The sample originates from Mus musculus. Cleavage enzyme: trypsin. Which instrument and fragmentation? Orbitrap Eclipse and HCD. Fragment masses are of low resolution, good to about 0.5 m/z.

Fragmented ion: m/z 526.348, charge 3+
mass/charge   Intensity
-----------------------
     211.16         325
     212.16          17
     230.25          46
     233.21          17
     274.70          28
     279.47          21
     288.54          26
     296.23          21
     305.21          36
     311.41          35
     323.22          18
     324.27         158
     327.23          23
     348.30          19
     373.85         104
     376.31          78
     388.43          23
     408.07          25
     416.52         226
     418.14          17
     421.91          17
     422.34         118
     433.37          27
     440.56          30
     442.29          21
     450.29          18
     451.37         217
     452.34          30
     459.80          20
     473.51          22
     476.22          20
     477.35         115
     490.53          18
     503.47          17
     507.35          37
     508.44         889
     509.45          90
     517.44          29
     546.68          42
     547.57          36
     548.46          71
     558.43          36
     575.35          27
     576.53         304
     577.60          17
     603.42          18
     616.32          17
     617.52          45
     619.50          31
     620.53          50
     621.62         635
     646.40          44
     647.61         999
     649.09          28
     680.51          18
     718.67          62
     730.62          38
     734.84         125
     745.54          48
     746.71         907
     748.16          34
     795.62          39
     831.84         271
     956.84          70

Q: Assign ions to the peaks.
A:
| m/z | ion |
|---|---|
| 451.37 | y1 |
| 548.46 | y2 |
| 647.61 | y3 |
| 324.27 | y3(2+) |
| 746.71 | y4 |
| 373.85 | y4(2+) |
| 546.68 | b2 |
| 831.84 | b5 |
| 416.52 | b5(2+) |
| 452.34 | y1 iso1 |

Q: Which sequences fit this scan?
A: [TMTpro]-LQSVVVVPK[TMTpro]
ID confidence: 90%
Not ruled out: none found

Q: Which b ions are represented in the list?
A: b2 and b5.

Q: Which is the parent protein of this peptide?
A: Histone-lysine N-methyltransferase SETD2 (Setd2, E9Q5F9), residues 1045 to 1053.

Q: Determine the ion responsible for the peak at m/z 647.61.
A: m/z 647.61 is identified as y3, representing the last 3 residues (VPK), charge 1+.